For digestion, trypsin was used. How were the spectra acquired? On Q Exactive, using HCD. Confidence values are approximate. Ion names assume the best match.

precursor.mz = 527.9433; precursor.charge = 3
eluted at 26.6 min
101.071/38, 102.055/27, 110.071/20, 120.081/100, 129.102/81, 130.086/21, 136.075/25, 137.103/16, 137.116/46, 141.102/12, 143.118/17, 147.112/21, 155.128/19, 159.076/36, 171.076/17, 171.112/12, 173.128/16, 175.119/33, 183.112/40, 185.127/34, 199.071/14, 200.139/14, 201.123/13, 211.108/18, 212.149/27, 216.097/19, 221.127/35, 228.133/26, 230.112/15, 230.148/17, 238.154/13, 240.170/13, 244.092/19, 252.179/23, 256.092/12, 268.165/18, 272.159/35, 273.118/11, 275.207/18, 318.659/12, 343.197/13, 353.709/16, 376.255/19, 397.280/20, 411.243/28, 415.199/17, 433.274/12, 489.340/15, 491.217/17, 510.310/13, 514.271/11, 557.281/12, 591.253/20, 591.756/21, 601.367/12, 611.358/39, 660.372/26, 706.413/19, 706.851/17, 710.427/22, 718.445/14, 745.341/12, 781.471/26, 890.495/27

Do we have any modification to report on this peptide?
Yes, the following: carbamidomethylation on D7.

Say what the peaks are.
immonium Q 101.071; immonium E 102.055; immonium F 120.081; y1-H2O+ 129.102; y1-NH3+ 130.086; y1+ 147.112; a2+ 200.139; b2-NH3+ 211.108; b2+ 228.133; y2+ 275.207; int. TQI 343.197; y3+ 376.255; y4+ 489.340; y6+ 718.445; y7+ 890.495

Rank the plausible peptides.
{"LNESTFD[Carbamidomethyl]TQITKK": "85%", "none of these": "15%"}

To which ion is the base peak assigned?
The ion immonium F gives the peak at m/z 120.081; it corresponds to the immonium ion of phenylalanine.

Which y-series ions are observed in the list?
y1, y2, y3, y4, y6 and y7.